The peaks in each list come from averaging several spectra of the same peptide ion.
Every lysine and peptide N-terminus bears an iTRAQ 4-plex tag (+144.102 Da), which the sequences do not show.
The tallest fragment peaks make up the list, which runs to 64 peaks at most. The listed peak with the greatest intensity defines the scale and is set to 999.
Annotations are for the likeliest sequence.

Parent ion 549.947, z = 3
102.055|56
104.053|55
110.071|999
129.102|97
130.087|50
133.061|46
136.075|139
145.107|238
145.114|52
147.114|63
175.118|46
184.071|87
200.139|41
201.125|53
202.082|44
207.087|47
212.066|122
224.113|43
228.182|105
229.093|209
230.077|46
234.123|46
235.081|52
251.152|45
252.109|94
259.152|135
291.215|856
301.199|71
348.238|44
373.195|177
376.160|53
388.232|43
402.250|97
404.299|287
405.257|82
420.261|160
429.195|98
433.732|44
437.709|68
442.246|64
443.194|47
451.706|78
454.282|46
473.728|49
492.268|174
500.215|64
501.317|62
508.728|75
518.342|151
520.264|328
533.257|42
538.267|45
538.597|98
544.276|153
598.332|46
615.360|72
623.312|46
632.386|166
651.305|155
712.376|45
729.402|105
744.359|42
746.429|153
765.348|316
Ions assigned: {"y1": 291.215, "y2": 404.299, "y3": 518.342, "y4": 632.386, "y5": 746.429, "y6^2+": 442.246, "b1": 259.152, "b2": 373.195, "b3": 520.264, "b4": 651.305, "b5": 765.348, "b6^2+": 451.706, "b7^2+": 508.728, "y3-17": 501.317, "y4-17": 615.360, "y5-17": 729.402, "y6-17^2+": 433.732, "b6-17^2+": 443.194, "b7-17^2+": 500.215, "a3": 492.268, "a4": 623.312, "prec-17^3+": 544.276, "internal NH-28": 224.113, "internal NN": 229.093, "internal NH": 252.109, "immonium M": 104.053, "immonium H": 110.071, "cleaved tag": 145.107}
Potential peptides:
1. NNFMNHNNNLK (99%)
Calculated monoisotopic mass: 1646.8191 Da; Residues whose order the peaks leave open: none

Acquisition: The origin of the sample is Plasmodium falciparum. Peptide fragmentation: HCD.